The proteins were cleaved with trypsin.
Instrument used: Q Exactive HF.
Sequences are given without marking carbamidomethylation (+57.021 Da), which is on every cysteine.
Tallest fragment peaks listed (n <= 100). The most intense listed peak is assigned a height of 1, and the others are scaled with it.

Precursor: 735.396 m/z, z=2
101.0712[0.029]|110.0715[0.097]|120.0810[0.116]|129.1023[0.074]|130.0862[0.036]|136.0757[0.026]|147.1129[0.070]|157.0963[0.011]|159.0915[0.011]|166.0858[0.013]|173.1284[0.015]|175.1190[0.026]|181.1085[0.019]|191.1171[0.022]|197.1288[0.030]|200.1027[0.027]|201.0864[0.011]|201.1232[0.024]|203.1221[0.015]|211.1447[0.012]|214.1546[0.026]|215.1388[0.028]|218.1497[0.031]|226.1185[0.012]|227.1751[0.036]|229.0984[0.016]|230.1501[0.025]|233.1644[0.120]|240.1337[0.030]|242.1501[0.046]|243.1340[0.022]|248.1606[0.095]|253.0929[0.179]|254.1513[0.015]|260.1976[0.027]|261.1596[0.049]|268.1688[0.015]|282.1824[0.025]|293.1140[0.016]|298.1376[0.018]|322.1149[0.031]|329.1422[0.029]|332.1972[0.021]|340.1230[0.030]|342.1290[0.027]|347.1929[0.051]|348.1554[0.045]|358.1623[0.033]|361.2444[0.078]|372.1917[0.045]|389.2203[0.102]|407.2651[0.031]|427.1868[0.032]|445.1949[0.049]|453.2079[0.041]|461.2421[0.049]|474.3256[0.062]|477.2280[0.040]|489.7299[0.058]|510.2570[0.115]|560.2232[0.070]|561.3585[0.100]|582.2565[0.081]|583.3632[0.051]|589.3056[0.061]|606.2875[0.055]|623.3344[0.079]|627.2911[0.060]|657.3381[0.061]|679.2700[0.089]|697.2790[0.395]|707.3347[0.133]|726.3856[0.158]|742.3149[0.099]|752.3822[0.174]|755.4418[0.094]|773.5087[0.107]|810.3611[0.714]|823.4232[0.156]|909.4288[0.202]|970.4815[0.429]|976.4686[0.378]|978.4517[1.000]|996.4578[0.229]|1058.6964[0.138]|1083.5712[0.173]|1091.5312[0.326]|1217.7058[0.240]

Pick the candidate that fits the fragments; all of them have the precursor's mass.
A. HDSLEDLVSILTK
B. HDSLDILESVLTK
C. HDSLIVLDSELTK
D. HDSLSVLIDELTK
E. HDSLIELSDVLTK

A; HDSLEDLVSILTK.

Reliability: almost certain, 99%
Assignments: 110.0715 is imm(H); 129.1023 is y1-H2O; 130.0862 is y1-NH3; 147.1129 is y1; 173.1284 is int(SL-CO); 197.1288 is int(LT-H2O); 201.1232 is int(SL); 215.1388 is int(LT); 227.1751 is int(IL); 230.1501 is y2-H2O; 243.1340 is int(LE); 248.1606 is y2; 253.0929 is b2; 322.1149 is b3-H2O; 340.1230 is b3; 358.1623 is int(LED); 361.2444 is y3; 445.1949 is int(DSLE); 453.2079 is b4; 474.3256 is y4; 489.7299 is b9-H2O 2+; 561.3585 is y5; 582.2565 is b5; 679.2700 is b6-H2O; 697.2790 is b6; 726.3856 is prec-H2O 2+; 773.5087 is y7; 810.3611 is b7; 909.4288 is b8; 978.4517 is b9-H2O; 996.4578 is b9; 1091.5312 is b10-H2O; 1217.7058 is y11